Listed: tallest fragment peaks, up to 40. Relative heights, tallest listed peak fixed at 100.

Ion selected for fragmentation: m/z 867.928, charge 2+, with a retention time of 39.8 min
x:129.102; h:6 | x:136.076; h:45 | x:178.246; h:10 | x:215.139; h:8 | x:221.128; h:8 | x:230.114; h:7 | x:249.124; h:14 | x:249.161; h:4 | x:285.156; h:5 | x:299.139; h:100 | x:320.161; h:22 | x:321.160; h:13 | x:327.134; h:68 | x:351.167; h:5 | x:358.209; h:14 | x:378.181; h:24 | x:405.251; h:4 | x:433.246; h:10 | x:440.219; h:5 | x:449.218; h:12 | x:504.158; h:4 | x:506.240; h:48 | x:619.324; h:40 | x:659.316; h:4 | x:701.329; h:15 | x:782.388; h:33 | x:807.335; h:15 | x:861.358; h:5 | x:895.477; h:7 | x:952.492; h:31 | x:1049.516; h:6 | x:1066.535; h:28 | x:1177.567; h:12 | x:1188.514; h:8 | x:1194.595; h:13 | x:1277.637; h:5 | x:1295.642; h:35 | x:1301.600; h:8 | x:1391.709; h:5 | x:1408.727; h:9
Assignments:
321.160  y2 +C[Propionamide]K
378.181  y3 +G
449.218  y4 +A
506.240  y5 +G
619.324  y6 +L
782.388  y7 +Y
895.477  y8 +L
952.492  y9 +G
1066.535  y10 +N
1194.595  y11 +Q
1295.642  y12 +T
1408.727  y13 +I
327.134  b2 +YY
440.219  b3 +I
129.102  y1-H2O
1049.516  y10-NH3
1177.567  y11-NH3
1277.637  y12-H2O
1391.709  y13-NH3
299.139  a2
215.139  internal-IT
230.114  internal-TQ
285.156  internal-NGL
136.076  immonium Y
Proposed peptide: YYITQNGLYLGAGC[Propionamide]K (75%)
Measured neutral mass: 1733.841 Da

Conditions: The sample was taken from Prevotella intermedia ATCC 25611 = DSM 20706. Sample details: strain: ATCC 25611. The proteins underwent trypsin digestion. Acquisition was done on Orbitrap Fusion Lumos.